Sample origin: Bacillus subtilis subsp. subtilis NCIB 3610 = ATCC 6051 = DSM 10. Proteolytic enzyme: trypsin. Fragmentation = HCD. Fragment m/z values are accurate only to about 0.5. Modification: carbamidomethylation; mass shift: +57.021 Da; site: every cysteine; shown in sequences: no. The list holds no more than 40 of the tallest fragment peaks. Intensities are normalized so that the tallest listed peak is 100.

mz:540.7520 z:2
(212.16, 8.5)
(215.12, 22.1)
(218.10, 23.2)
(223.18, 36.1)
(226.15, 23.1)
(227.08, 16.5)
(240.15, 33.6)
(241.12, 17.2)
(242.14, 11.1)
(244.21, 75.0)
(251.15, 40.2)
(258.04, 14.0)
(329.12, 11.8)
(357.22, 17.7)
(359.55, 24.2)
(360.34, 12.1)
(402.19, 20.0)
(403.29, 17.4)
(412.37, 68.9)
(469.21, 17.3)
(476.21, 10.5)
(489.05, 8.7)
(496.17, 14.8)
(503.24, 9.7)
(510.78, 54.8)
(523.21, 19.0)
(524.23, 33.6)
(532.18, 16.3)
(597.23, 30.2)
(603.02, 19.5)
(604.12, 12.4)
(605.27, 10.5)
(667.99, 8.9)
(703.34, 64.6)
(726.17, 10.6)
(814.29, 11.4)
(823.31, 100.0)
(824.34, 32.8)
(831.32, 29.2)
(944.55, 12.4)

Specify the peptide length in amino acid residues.
Length: 9 residues.

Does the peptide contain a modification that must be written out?
No, none.

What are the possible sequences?
EQPETASYR, probability 0.99

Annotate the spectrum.
y4: 496.17
y5: 597.23
y7: 823.31
y7²⁺: 412.37
y8²⁺: 476.21
b2: 258.04
b2-H2O: 240.15
y6 or b7-NH3: 726.17
y7 isotope: 824.34

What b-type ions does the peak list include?
b2.

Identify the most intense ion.
The m/z 823.31 peak is y7, meaning the last 7 residues (PETASYR), charge 1+.

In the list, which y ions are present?
y4, y5, y7 and y8.

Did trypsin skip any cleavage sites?
None.